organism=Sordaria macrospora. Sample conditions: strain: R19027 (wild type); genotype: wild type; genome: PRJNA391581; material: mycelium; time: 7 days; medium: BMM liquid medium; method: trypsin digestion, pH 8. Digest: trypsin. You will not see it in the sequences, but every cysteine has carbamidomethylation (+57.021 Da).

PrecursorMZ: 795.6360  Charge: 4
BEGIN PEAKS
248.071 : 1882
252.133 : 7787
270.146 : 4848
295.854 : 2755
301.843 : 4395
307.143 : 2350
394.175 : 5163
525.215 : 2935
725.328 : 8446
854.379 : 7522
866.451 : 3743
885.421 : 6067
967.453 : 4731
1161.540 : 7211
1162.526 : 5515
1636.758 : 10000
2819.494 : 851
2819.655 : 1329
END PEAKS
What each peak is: 307.14 y2, 394.18 y3, 525.22 y4, 725.33 y6, 854.38 y7, 967.45 y8, 1636.76 y14, 885.42 b9, 1161.54 b11, 248.07 internal-SC, 252.13 internal-PAT-H2O, 270.15 internal-PAT
Matches:
1. VPAELSSSNFEPATIPTLDGWIESLMSCK - 0.90
Chemical formula: C140H219N33O47S2
Theoretical neutral mass: 3178.5203 Da
Error: -1.7 ppm
Explained intensity: 79%
Organism: Sordaria macrospora
Neutral mass: 3178.515 Da
Residues whose order the peaks leave open: V1-N9, F10-E11, P12-I15, P16-W21, S24-L25, C28-K29